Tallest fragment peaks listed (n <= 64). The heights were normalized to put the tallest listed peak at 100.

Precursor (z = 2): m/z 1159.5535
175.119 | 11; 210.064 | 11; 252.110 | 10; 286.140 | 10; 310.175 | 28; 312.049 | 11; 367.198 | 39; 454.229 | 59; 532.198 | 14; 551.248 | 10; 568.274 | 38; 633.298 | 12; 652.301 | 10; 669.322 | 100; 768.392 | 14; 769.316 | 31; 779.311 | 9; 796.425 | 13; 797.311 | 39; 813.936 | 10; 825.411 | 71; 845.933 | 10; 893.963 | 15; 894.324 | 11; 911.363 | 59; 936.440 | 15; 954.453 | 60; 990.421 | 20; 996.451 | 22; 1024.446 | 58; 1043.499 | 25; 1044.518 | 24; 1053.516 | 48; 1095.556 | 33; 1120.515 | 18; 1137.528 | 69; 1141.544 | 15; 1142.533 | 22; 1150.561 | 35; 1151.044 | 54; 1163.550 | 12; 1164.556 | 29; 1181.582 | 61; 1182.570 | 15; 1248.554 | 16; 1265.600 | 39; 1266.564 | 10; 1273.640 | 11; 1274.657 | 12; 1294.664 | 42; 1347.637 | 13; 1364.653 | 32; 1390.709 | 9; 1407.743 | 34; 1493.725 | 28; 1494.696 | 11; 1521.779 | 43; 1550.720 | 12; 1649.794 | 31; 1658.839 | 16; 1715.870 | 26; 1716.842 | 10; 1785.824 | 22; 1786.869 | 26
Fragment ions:
  252.110 internal-HN
  286.140 internal-VEG
  310.175 y2
  367.198 y3
  454.229 y4
  532.198 b5
  551.248 y5-NH3
  568.274 y5
  633.298 b12^2+
  652.301 y6-NH3
  669.322 y6
  768.392 y7
  779.311 b8-H2O
  797.311 b8
  825.411 y8
  893.963 y17^2+
  894.324 b9-NH3
  911.363 b9
  936.440 y9-H2O
  954.453 y9
  996.451 b20-NH3^2+
  1024.446 b10
  1053.516 y10
  1120.515 b11-NH3
  1137.528 b11
  1150.561 precursor-H2O^2+
  1151.044 precursor-NH3^2+
  1164.556 y11-NH3
  1181.582 y11
  1248.554 b12-NH3
  1265.600 b12
  1294.664 y12
  1347.637 b13-NH3
  1364.653 b13
  1390.709 y13-NH3
  1407.743 y13
  1521.779 y14
  1550.720 b15
  1649.794 b16
  1658.839 y15
  1715.870 y16
Best match: TSNNDAGHNLIQVEGVTNSGYK (99%)
PTMs: none
Calculated mass: 2317.0935 Da
Error: -0.4 ppm
Share of listed intensity explained: 77%
Bond coverage: 16 of 21
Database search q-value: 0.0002
Order not shown by the fragments: T1-D5, Y21-K22

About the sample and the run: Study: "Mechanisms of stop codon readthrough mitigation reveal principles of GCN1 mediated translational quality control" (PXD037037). The study's record names Caenorhabditis elegans and Homo sapiens. Cleaved with trypsin. Spectra were recorded on Q Exactive HF using HCD fragmentation.